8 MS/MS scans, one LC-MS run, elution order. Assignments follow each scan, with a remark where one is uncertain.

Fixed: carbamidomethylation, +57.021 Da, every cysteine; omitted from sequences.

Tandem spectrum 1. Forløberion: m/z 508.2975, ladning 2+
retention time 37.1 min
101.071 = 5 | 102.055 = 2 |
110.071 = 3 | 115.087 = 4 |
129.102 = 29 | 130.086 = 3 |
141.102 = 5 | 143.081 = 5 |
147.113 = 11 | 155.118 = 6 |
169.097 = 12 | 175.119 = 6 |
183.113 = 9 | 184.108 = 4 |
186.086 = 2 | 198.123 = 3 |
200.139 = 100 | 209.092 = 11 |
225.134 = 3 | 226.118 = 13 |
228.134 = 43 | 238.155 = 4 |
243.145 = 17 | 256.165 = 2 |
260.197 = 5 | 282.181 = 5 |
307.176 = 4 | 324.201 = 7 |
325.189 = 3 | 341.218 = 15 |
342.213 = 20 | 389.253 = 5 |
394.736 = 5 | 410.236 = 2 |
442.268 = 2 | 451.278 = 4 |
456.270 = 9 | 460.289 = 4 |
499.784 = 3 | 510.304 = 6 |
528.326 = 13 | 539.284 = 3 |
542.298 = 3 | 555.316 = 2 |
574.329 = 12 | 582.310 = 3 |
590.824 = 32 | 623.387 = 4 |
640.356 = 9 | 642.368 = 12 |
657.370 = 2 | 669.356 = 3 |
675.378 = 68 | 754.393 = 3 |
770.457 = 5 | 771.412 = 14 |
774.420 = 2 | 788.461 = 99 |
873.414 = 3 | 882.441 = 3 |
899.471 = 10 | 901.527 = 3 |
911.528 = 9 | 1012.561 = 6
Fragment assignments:
200.139: a2
788.461: y8
675.378: y7
228.134: b2
129.102: y1-H2O
341.218: b3
574.329: y6
147.113: y1
389.253: y4
394.736: y8++
770.457: y8-H2O
451.278: y9++
460.289: y5
130.086: y1-NH3
499.784: parent-NH3++
539.284: b5-NH3
657.370: y7-H2O
442.268: b4
186.086: int. NA
Peptide: NLLTNAGGKK (almost certain, 99%)
Modifications: none | Theoretical neutral mass: 1014.5822 Da | Explained intensity: 57% | Bonds covered: 7 of 9 | Measured neutral mass: 1014.580 Da
Apparently also in the isolation window: NKVPALQENPQKR (3+, m/z 507.95): y1 175.119, b2 243.145, b3 342.213, b5 510.304, y4 528.326, b6 623.387, y5 642.368, y6 771.412, y7 899.471

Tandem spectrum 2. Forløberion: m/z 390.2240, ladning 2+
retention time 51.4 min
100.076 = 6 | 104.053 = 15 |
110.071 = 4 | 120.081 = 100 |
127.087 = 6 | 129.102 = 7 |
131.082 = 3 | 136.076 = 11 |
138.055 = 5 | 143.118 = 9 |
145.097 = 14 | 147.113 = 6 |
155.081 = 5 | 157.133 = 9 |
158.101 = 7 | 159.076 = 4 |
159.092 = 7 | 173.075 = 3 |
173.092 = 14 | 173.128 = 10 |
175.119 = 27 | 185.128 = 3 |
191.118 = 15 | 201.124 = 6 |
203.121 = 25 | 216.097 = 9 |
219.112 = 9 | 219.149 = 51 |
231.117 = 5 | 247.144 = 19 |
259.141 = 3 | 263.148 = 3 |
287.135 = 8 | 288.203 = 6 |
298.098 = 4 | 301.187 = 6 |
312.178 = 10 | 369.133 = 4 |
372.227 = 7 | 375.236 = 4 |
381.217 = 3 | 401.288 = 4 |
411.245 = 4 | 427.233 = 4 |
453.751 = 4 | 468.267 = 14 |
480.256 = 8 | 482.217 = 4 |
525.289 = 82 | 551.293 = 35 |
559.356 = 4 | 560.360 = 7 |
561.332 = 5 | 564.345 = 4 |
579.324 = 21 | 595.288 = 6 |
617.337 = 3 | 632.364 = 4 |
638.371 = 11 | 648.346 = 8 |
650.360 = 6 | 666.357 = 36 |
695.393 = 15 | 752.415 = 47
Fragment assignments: nothing assigned
Peptide: unknown
Measured neutral mass: 778.433 Da
Part of the spectrum fits: VFATGGIGGVHR (3+, m/z 390.88): y1 175.119, b2 247.144, y2 312.178, y3 411.245, y4 468.267, y5 525.289, y6 638.371, y7 695.393, y8 752.415

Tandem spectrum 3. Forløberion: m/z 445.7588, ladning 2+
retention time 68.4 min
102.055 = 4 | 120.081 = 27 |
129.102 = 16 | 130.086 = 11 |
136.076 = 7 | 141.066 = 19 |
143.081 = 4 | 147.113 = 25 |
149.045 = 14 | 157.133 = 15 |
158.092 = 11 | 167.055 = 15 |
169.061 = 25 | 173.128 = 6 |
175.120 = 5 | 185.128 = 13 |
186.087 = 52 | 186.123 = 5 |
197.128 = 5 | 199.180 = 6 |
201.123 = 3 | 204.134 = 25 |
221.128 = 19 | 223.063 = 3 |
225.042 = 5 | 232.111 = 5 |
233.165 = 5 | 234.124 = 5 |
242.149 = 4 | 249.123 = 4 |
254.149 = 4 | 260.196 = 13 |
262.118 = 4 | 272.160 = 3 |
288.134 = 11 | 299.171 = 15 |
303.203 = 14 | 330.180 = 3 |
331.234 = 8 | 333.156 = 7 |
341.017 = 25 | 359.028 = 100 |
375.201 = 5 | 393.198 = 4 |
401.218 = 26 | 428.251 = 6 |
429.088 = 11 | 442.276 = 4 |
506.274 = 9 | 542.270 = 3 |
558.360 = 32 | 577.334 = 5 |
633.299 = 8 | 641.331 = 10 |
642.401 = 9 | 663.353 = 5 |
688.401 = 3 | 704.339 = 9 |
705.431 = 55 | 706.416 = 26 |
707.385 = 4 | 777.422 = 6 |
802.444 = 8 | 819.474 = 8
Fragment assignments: nothing assigned
Peptide: none found
Measured neutral mass: 889.503 Da

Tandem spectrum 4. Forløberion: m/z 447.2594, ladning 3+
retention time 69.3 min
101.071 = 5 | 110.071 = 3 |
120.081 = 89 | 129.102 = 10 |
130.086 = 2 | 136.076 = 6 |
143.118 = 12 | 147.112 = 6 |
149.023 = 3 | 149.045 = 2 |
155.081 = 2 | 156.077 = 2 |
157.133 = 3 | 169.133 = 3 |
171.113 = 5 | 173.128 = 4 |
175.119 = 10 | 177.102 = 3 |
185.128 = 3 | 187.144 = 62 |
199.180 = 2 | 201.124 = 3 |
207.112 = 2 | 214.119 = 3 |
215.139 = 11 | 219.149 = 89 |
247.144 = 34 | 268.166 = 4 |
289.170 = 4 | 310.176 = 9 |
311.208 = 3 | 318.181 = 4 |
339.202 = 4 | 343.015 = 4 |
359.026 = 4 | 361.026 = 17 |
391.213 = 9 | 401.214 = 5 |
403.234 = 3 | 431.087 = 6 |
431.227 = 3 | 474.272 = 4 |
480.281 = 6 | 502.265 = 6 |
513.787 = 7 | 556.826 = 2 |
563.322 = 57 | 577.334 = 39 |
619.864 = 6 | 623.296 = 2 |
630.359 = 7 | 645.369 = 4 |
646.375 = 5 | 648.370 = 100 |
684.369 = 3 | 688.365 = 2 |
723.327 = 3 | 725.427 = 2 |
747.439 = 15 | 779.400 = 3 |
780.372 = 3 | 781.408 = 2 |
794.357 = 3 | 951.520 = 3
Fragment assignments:
187.144: a2
563.322: y9++
215.139: b2
175.119: y1
513.787: y8++
619.864: y10++
401.214: y3
Peptide: TIVNLLREPER (about even, 55%)
Measured neutral mass: 1338.756 Da
Apparently also in the isolation window: FVAPGLYK (2+, m/z 447.76): y1 147.112, b2 247.144, y2 310.176, b3 318.181, y4 480.281, y5 577.334, y6 648.370, y7 747.439

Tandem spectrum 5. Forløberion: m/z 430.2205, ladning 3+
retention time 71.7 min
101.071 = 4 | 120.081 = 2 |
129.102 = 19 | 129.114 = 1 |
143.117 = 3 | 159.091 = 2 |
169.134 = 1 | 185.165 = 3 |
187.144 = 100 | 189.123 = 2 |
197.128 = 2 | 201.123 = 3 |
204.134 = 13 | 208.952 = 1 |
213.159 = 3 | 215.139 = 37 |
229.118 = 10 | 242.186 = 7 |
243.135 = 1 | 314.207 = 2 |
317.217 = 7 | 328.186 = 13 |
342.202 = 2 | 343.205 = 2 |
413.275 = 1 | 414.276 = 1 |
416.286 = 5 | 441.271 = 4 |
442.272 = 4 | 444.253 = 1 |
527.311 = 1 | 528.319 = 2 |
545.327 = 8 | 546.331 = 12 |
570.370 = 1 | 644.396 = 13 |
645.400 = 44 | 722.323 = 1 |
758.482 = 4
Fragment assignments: nothing assigned
Peptide: unknown
Measured neutral mass: 1287.640 Da
Part of the spectrum fits: TLVEVLKG (2+, m/z 429.77): y2 204.134, b2 215.139, b3 314.207, y3 317.217, y4 416.286, y5 545.327, y6 644.396

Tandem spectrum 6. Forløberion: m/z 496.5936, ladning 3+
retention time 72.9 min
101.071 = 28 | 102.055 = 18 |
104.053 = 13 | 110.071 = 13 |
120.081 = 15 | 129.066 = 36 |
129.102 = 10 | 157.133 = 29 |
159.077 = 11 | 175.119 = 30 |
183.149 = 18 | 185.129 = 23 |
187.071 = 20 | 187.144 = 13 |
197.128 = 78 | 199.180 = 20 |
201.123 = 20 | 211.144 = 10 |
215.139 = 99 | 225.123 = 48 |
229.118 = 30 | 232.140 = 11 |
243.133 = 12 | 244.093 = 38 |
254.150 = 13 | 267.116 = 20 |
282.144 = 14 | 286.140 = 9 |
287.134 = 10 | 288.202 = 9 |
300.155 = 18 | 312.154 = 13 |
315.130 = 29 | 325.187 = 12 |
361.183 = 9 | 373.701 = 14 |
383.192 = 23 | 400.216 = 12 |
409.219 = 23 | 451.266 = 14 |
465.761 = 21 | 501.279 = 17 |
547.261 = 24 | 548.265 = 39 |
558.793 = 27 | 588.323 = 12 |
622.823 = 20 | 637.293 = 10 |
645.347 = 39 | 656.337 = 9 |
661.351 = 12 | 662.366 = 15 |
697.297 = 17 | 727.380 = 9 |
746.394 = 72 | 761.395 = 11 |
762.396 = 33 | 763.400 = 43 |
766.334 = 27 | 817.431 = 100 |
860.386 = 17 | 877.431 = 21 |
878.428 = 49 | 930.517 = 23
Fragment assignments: nothing assigned
Peptide: no peptide assigned
Measured neutral mass: 1486.759 Da

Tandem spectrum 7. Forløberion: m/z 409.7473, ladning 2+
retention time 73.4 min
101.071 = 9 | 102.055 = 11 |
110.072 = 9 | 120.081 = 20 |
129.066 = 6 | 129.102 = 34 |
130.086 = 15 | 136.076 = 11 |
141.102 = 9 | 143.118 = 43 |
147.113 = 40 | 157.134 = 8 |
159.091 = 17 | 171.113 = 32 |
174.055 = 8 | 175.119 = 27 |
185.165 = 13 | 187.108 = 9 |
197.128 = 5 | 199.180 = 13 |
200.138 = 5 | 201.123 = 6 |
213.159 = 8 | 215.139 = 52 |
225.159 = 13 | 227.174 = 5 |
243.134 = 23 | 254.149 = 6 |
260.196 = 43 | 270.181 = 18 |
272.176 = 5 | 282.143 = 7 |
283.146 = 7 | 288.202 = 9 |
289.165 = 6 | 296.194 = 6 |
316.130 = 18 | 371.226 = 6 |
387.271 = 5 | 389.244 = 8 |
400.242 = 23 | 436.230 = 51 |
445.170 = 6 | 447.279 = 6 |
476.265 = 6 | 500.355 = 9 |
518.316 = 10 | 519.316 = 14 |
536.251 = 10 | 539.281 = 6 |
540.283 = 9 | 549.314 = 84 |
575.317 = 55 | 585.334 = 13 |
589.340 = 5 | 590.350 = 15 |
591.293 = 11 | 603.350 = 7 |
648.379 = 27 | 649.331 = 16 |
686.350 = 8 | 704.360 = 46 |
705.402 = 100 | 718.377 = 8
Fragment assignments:
705.402: y6
549.314: y4
436.230: y3
143.118: a2
171.113: b2
175.119: y1
648.379: y5
120.081: immonium F
270.181: b3
289.165: y2
Peptide: LGVLFNR (highly likely, 90%)
Modifications: none | Theoretical neutral mass: 817.4810 Da | Explained intensity: 36% | Bonds covered: 6 of 6 | Measured neutral mass: 817.480 Da

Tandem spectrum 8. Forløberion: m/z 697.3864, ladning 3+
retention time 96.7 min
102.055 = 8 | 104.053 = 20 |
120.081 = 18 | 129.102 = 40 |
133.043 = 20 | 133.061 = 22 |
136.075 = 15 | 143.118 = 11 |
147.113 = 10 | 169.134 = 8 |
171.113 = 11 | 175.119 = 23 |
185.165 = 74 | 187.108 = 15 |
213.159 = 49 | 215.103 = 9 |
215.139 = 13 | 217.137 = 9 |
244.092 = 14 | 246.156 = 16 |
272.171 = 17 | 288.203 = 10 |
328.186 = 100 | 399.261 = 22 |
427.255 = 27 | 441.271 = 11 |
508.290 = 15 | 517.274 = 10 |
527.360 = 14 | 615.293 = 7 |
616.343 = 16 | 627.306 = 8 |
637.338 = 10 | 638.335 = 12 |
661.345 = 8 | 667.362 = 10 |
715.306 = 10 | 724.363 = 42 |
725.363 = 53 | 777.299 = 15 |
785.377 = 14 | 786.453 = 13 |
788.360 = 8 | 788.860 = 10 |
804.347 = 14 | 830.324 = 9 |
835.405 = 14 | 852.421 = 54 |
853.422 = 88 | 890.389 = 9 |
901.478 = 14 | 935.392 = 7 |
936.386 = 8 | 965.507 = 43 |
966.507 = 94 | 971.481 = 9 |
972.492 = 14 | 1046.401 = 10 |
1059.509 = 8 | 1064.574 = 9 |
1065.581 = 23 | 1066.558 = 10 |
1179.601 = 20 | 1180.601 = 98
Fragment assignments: nothing assigned
Peptide: none found
Measured neutral mass: 2089.137 Da
Part of the spectrum fits: VLDVLQSEGYIR (2+, m/z 696.38): y1 175.119, b2 213.159, y2 288.203, b3 328.186, b4 427.255, y4 508.290, y6 724.363, y7 852.421, y8 965.507, y9 1064.574, y10 1179.601

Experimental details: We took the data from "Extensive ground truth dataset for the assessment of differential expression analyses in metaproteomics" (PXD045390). Digestion enzyme: trypsin. Run on Orbitrap Exploris 480, fragmented with HCD.